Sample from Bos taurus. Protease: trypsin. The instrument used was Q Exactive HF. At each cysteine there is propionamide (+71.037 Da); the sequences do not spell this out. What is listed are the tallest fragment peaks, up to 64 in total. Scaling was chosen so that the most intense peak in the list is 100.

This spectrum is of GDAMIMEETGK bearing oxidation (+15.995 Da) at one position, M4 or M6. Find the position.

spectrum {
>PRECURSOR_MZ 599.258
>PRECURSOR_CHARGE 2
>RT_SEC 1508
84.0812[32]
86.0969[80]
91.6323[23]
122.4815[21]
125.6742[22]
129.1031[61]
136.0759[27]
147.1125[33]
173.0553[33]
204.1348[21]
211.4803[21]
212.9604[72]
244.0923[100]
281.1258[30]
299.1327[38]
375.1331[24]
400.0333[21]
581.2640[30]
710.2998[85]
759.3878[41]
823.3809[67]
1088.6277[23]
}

The site is M6: GDAMIM[+15.9949]EETGK. Fits M6, not M4: b4 at 375.1331, y6 at 710.2998 and y7 at 823.3809.

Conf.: very high
Annotation:
* 84.0812 = immonium K-NH3
* 86.0969 = immonium L/I
* 129.1031 = y1-H2O
* 147.1125 = y1
* 173.0553 = b2
* 204.1348 = y2
* 244.0923 = b3
* 375.1331 = b4
* 710.2998 = y6
* 759.3878 = y7-CH4SO
* 823.3809 = y7